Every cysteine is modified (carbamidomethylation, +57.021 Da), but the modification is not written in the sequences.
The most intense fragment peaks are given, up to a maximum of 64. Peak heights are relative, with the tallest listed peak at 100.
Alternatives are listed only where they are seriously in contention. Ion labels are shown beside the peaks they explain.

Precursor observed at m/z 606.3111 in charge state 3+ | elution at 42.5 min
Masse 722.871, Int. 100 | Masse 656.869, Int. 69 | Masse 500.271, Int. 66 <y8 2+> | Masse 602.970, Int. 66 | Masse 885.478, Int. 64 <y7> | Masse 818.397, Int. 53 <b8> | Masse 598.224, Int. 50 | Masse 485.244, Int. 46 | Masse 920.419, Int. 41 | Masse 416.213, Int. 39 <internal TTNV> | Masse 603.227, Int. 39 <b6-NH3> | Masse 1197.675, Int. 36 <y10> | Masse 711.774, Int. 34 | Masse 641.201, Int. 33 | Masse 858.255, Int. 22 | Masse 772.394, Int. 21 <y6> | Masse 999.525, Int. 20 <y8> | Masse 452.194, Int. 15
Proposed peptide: SESTTNVVNIYGNYKK
Confidence in the match: highly likely
Theoretical neutral mass: 1815.9003 Da; Mass error: +6.1 ppm

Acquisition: Organism: Flavobacterium johnsoniae. Sample details: medium: CYE medium. Digestion was done with trypsin. Spectra were acquired on timsTOF Pro.